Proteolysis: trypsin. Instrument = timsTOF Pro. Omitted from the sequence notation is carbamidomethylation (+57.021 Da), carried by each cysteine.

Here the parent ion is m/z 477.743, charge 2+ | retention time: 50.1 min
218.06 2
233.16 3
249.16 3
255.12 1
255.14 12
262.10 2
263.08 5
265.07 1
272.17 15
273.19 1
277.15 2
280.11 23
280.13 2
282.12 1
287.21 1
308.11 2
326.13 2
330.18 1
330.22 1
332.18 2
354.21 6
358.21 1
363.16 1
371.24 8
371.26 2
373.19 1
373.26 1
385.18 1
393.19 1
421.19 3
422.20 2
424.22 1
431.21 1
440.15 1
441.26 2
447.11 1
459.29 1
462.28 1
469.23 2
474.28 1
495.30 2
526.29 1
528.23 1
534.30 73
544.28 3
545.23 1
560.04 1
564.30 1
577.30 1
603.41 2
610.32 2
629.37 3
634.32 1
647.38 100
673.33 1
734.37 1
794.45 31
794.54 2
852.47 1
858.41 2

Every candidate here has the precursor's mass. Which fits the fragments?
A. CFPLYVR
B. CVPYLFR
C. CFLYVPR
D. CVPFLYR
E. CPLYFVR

C
Matching b and y ions: 3 for A, 1 for B, 7 for C, 1 for D and 1 for E.

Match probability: 0.99
Explained peaks: 272.17 (y2+), 371.24 (y3+), 534.30 (y4+), 647.38 (y5+), 794.45 (y6+), 308.11 (b2+), 421.19 (b3+), 255.14 (y2-NH3+), 354.21 (y3-NH3+), 280.11 (a2+), 393.19 (a3+), 469.23 (parent-NH3++), 249.16 (int LY-CO), 277.15 (int LY), 424.22 (int FLY)